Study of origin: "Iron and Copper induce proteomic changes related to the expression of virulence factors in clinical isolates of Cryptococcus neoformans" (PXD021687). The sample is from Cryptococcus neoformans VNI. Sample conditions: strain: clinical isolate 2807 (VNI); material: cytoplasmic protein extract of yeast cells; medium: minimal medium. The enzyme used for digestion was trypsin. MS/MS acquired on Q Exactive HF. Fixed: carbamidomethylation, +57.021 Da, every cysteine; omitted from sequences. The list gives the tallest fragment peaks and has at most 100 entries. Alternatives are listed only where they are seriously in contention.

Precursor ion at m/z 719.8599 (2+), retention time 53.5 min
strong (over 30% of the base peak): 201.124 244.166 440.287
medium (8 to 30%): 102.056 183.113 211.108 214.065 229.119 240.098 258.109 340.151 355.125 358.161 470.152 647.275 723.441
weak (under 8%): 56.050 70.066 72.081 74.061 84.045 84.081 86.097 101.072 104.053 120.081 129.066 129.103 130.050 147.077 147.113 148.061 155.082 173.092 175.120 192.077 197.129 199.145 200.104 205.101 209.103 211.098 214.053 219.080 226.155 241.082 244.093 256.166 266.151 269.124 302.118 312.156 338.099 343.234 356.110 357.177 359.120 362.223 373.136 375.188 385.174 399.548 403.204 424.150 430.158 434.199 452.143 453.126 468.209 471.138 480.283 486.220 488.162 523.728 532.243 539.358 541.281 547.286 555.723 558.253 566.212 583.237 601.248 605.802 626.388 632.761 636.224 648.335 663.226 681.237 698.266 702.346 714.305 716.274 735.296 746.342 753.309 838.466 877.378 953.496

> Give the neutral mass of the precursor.
1437.705 Da, calculated as (m/z − 1.00728) × 2.

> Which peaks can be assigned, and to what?
y1 +K = 147.113, y2 +P = 244.166, y3 +V = 343.234, y4 +P = 440.287, y5 +V = 539.358, y6 +S = 626.388, y7 +P = 723.441, y7^2+ = 362.223, y8 +D = 838.466, y9 +D = 953.496, y10^2+ +Q = 541.281, y11^2+ +E = 605.802, b2 +EV = 229.119, b3 +E = 358.161, b4 +Q = 486.220, b5 +D = 601.248, b6 +D = 716.274, y1-H2O = 129.103, y2-H2O = 226.155, b2-H2O = 211.108, b3-H2O = 340.151, b4-H2O = 468.209, b5-H2O = 583.237, b6-H2O = 698.266, a1 = 102.056, a2 = 201.124, internal-VP = 197.129, internal-EQ-H2O = 240.098, internal-QD = 244.093, internal-EQ = 258.109, internal-EQD-H2O = 355.125, internal-VEQ = 357.177, internal-QDD = 359.120, internal-EQD = 373.136, internal-PSVPV = 480.283, internal-EQDD = 488.162, imm(P) = 70.066, imm(V) = 72.081, imm(E-H2O) = 84.045, imm(K-NH3) = 84.081, imm(Q) = 101.072

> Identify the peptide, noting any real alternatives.
- EVEQDDPSVPVPK (99%)
Likely also present: AGADDKEEFMATM[+15.9949]VDENNR (3+), giving b2 = 129.066, y1 = 175.120, b3 = 200.104, y3 = 403.204, b5 = 430.158, b6 = 558.253, y5 = 647.275, y6 = 746.342